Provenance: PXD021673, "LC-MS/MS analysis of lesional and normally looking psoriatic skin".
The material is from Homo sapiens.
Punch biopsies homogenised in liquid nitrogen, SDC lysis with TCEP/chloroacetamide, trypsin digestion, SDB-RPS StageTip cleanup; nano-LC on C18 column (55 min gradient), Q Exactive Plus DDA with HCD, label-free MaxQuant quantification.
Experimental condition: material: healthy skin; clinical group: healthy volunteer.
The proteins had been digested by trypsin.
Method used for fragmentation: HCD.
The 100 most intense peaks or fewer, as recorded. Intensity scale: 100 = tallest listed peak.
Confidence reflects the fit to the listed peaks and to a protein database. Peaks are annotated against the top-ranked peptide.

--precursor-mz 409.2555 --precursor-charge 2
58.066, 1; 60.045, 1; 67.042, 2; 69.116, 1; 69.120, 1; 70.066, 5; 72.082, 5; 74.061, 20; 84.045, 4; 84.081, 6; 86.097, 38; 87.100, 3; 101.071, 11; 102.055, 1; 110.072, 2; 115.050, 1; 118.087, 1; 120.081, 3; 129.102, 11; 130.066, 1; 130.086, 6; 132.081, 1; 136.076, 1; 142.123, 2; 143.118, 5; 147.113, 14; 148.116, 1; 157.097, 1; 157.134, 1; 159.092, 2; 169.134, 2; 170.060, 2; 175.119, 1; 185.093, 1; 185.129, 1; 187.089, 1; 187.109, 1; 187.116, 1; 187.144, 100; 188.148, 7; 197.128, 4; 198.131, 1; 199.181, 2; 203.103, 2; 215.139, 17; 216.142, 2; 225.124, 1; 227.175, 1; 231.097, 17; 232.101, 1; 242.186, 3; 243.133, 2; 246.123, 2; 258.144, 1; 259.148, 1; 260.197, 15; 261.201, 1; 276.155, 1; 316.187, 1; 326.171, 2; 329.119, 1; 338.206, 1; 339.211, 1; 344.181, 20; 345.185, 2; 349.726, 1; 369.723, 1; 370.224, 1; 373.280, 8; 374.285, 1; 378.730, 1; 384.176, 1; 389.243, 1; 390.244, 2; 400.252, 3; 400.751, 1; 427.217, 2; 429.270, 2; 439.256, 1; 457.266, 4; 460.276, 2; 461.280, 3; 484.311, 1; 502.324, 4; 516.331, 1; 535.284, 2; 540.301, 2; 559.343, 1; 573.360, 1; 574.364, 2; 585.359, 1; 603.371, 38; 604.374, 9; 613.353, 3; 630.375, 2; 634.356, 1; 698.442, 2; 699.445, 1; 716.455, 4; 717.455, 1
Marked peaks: 147.11 = y1+, 276.16 = y2+, 389.24 = y3+, 502.32 = y4+, 603.37 = y5+, 716.46 = y6+, 215.14 = b2+, 316.19 = b3+, 429.27 = b4+, 129.10 = y1-H2O+, 130.09 = y1-NH3+, 258.14 = y2-H2O+, 484.31 = y4-H2O+, 585.36 = y5-H2O+, 698.44 = y6-H2O+, 349.73 = y6-H2O++, 197.13 = b2-H2O+, 74.06 = a1+, 187.14 = a2+, 400.25 = p-H2O++, 199.18 = internal-LI-CO, 225.12 = internal-IE-H2O, 227.18 = internal-LI, 243.13 = internal-IE, 457.27 = internal-TLIE, 84.05 = imm(E-H2O), 84.08 = imm(K-NH3), 86.10 = imm(L/I), 102.06 = imm(E), 87.10 = imm(L/I) iso1, 148.12 = y1+ iso1, 188.15 = a2+ iso1, 198.13 = b2-H2O+ iso1, 216.14 = b2+ iso1, 400.75 = p-H2O++ iso1, 604.37 = y5+ iso1, 699.45 = y6-H2O+ iso1, 717.46 = y6+ iso1
Top candidate: TLTLIEK (prob. 0.99)
Mods: none; Elemental formula: C37H68N8O12; Monoisotopic mass: 816.4957 Da; Mass error: +0.9 ppm; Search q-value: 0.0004; Source protein: Nesprin-1 (SYNE1, Q8NF91); Protein positions: 868-874; Residues the ladder does not order: none